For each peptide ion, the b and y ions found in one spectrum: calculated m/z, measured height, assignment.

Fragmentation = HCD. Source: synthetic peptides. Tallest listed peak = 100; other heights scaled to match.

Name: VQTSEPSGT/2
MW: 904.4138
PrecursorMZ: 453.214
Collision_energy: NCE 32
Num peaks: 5
120.066 100 y1+
177.087 49 y2+
228.134 28 b2+
361.172 60 y4+
545.257 18 b5+

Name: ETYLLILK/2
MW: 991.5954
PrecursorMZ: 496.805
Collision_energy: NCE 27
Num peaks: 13
147.113 30 y1+
231.098 8 b2+
260.197 47 y2+
300.228 1 y5++
373.281 54 y3+
381.760 18 y6++
394.161 2 b3+
432.284 2 y7++
486.365 100 y4+
599.449 56 y5+
620.329 1 b5+
762.512 52 y6+
863.560 6 y7+

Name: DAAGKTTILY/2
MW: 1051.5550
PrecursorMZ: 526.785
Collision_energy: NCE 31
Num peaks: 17
182.081 100 y1+
187.071 38 b2+
258.108 7 b3+
295.165 39 y2+
315.130 3 b4+
323.164 1 b7++
379.706 1 b8++
408.249 1 y3+
436.248 1 b9++
443.225 6 b5+
544.273 5 b6+
645.320 17 b7+
738.440 1 y6+
758.404 37 b8+
795.461 7 y7+
866.498 10 y8+
871.488 9 b9+

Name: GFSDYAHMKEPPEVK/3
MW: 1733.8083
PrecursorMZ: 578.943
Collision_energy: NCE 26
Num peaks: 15
147.113 3 y1+
205.097 13 b2+
246.181 10 y2+
292.129 2 b3+
472.277 1 y4+
547.787 5 y9++
569.329 13 y5+
583.305 5 y10++
664.837 12 y11++
698.372 3 y6+
722.350 18 y12++
745.324 2 b13++
765.867 100 y13++
826.467 3 y7+
957.507 3 y8+

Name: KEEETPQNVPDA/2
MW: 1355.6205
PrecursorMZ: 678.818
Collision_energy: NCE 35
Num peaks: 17
205.082 7 y2+
258.145 2 b2+
302.135 100 y3+
357.669 1 b6++
387.187 2 b3+
401.203 2 y4+
421.698 1 b7++
478.720 3 b8++
516.230 3 b4+
528.254 2 b9++
617.278 15 b5+
714.330 2 b6+
740.357 1 y7+
841.405 1 y8+
842.389 7 b7+
956.432 10 b8+
1055.500 12 b9+

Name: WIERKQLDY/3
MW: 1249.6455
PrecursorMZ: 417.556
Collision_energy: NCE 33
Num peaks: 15
182.081 100 y1+
297.108 42 y2+
300.171 2 b2+
357.208 6 b5++
411.727 6 y6++
421.238 3 b6++
476.248 17 y7++
477.780 2 b7++
532.790 59 y8++
585.314 5 b4+
666.346 4 y5+
713.409 4 b5+
822.447 5 y6+
841.468 3 b6+
951.489 10 y7+

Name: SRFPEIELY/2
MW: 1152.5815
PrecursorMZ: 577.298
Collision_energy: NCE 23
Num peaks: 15
182.081 48 y1+
244.140 2 b2+
295.165 33 y2+
365.698 3 b6++
391.209 2 b3+
424.208 5 y3+
430.219 32 b7++
486.761 47 b8++
537.292 1 y4+
617.304 7 b5+
730.388 21 b6+
763.387 2 y6+
859.431 100 b7+
910.456 1 y7+
972.515 60 b8+

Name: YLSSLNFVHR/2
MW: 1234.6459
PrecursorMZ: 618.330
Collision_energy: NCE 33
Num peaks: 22
175.119 18 y1+
277.155 32 b2+
312.178 15 y2+
336.682 2 y5++
364.187 6 b3+
393.224 4 y6++
411.246 11 y3+
436.741 4 y7++
451.219 1 b4+
480.257 16 y8++
536.799 7 y9++
558.315 13 y4+
564.303 1 b5+
672.358 30 y5+
678.346 1 b6+
785.442 14 y6+
825.414 1 b7+
872.474 21 y7+
924.483 1 b8+
959.506 100 y8+
1061.542 1 b9+
1072.590 8 y9+

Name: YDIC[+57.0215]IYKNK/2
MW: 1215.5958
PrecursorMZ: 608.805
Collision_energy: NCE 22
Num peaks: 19
147.113 9 y1+
261.156 16 y2+
279.098 26 b2+
389.251 11 y3+
392.182 10 b3+
413.218 5 y6++
469.760 100 y7++
527.273 19 y8++
535.752 1 b8++
552.212 14 b4+
552.314 28 y4+
665.296 10 b5+
665.398 17 y5+
825.429 36 y6+
828.360 5 b6+
938.513 15 y7+
956.455 4 b7+
1053.540 4 y8+
1070.498 7 b8+

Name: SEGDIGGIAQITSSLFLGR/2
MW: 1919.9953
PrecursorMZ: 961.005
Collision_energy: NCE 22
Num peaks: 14
232.140 63 y2+
345.224 21 y3+
492.293 27 y4+
502.214 31 b5+
729.341 67 b8+
766.943 28 y15++
852.968 40 y17++
880.489 74 y8+
993.573 44 y9+
1041.521 51 b11+
1121.631 37 y10+
1192.668 100 y11+
1362.774 33 y13+
1419.795 72 y14+

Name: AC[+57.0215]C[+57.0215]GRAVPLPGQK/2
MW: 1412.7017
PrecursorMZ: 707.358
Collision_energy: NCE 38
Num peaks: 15
147.113 29 y1+
232.075 6 b2+
275.171 13 y2+
332.193 24 y3+
388.171 6 b7++
429.246 100 y4+
436.697 13 b8++
493.239 3 b9++
605.228 14 b5+
639.382 6 y6+
676.265 16 b6+
775.334 48 b7+
872.387 10 b8+
985.471 88 b9+
1139.545 15 b11+

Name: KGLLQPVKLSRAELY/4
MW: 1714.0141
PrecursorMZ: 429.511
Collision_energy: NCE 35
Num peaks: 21
182.081 100 y1+
186.124 5 b2+
270.679 5 b5++
295.165 4 y2+
299.208 28 b3+
319.205 2 b6++
407.599 2 b11+++
412.292 63 b4+
474.293 51 b13+++
490.282 8 y8++
511.987 4 b14+++
539.816 4 y9++
540.350 32 b5+
588.343 14 y10++
637.403 2 b6+
710.935 38 b13++
736.472 8 b7+
738.378 8 y6+
851.462 14 y7+
979.557 17 y8+
1078.625 4 y9+

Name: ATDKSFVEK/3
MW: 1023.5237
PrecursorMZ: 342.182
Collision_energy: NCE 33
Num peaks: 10
147.113 100 y1+
173.092 13 b2+
276.155 45 y2+
369.213 6 y6++
375.224 38 y3+
426.727 4 y7++
522.292 16 y4+
609.324 54 y5+
737.419 14 y6+
852.446 7 y7+

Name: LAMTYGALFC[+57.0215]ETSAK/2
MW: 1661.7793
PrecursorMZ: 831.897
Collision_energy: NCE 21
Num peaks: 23
147.113 5 y1+
185.128 12 b2+
305.182 10 y3+
316.169 9 b3+
406.230 7 y4+
417.217 26 b4+
535.272 10 y5+
580.280 20 b5+
623.792 3 y11++
637.301 8 b6+
674.316 15 y12++
695.303 27 y6+
708.339 17 b7+
739.836 44 y13++
775.355 4 y14++
821.423 20 b8+
842.371 60 y7+
955.455 45 y8+
968.491 8 b9+
1026.492 22 y9+
1083.514 100 y10+
1246.577 44 y11+
1347.625 23 y12+